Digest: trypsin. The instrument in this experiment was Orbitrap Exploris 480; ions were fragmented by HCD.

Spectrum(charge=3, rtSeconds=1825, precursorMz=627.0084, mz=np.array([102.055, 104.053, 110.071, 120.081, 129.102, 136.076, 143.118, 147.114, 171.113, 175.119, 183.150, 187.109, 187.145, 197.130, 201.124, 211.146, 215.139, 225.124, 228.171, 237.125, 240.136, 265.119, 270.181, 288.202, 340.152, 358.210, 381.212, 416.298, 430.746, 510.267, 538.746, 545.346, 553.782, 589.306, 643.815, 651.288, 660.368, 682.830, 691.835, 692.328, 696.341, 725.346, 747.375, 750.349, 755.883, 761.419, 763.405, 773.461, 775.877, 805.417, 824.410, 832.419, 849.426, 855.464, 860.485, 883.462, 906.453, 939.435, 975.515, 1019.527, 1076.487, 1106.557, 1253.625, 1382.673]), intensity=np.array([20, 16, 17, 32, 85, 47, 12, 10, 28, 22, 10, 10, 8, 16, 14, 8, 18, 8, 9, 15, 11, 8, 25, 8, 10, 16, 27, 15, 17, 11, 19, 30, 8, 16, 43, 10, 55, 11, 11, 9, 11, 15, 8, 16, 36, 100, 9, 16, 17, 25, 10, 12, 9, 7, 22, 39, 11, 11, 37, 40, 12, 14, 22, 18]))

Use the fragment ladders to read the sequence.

The precursor ion (m/z 627.0084, charge 3+) has a neutral mass of 1878.003 Da.

From a start of water plus a proton (19.018), the y ions read from the C-terminal end:
y1 175.119: +156.101 = R
y2 288.202: +113.083 = L/I
y3 416.298: +128.096 = K
y4 545.346: +129.048 = E
y5 660.368: +115.022 = D
y6 761.419: +101.051 = T
y7 860.485: +99.066 = V
y8 975.515: +115.030 = D
y9 1106.557: +131.042 = M
y10 1253.625: +147.068 = F
y11 1382.673: +129.048 = E
Delta (MH+ - last y): 496.34 = a stretch that the mass alone does not identify

b series, reading in from the N-terminus, initial value a proton (1.007):
b2 171.113: +170.106 = possibly A + V, or G + L/I (order not shown)
b3 270.181: +99.068 = V
b? 773.461: +503.280 = a stretch that the mass alone does not identify
b? 1019.527: +246.066 = possibly D + M (order not shown)

From b 270.181, y 1382.673 and the neutral mass: 227.16 = possibly K + V (order not shown)

These singly charged ions give only part of the sequence: <170.106>V<227.16>EFMDVTDEKLR. L = Leu or Ile.

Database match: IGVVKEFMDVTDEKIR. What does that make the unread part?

- IG: calculated 170.106, observed 170.106
- VK: calculated 227.163, observed 227.16
Its calculated mass is 1877.992 Da, and the precursor gives 1878.003.

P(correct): 99%
What each peak is:
- y6, 761.419
- y5, 660.368
- b9, 1019.527
- y15++, 883.462
- y8, 975.515
- y12++, 755.883
- imm. F, 120.081
- y4, 545.346
- b2, 171.113
- y6++, 381.212
- y13++, 805.417
- b3, 270.181
- y10, 1253.625
- y1, 175.119
- y7, 860.485
- imm. E, 102.055
- y11, 1382.673
- y7++, 430.746
- b7, 773.461
- imm. M, 104.053
- y3, 416.298
- int VT, 201.124
- y9, 1106.557
- a2, 143.118
- b9++, 510.267
- y11-H2O++, 682.830
- y11++, 691.835
- int VK, 228.171
- y2, 288.202
- y12-NH3++, 747.375
- y9++, 553.782